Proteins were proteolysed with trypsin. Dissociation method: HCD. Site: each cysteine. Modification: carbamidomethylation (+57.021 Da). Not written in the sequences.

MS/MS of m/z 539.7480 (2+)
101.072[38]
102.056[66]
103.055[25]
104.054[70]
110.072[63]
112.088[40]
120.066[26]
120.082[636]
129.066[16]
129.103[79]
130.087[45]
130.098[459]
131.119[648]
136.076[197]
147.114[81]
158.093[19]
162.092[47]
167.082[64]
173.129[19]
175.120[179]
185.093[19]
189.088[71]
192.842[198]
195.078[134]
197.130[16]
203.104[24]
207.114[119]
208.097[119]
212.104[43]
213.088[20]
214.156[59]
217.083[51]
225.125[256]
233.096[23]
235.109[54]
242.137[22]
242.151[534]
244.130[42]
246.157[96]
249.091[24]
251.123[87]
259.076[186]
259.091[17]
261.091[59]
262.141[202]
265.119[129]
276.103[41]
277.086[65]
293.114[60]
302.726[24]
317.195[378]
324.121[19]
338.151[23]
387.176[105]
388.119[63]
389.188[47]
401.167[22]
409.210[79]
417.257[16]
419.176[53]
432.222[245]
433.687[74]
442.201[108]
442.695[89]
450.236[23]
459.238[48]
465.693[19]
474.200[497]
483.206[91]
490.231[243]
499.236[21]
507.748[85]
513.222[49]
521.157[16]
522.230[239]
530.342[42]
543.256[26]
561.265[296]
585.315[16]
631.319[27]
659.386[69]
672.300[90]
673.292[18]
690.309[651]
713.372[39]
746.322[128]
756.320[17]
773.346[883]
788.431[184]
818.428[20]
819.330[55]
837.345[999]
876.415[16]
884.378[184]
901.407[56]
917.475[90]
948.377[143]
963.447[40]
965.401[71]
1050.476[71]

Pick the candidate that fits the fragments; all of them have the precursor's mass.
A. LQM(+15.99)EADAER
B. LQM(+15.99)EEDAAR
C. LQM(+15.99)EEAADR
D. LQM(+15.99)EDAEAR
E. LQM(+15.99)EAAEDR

Answer: B
Tally of matched b and y ions: 10 for A, 12 for B, 10 for C, 10 for D and 10 for E.

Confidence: 0.99
Fragment ions: {"837.345": "y7", "773.346": "y7-64", "690.309": "y6", "242.151": "b2", "474.200": "y8-18^2", "317.195": "y3", "561.265": "y5", "225.125": "b2-17", "432.222": "y4", "175.120": "y1", "948.377": "y8-17", "387.176": "y7-64^2", "246.157": "y2", "483.206": "y8^2", "672.300": "y6-18", "507.748": "precursor-64^2", "965.401": "y8", "104.054": "immonium M", "102.056": "immonium E", "214.156": "a2", "901.407": "y8-64", "819.330": "y7-18", "419.176": "y7^2", "389.188": "b3", "112.088": "immonium R-17", "101.072": "immonium Q", "543.256": "y5-18", "158.093": "y1-17", "521.157": "internal M(+15.99)EED"}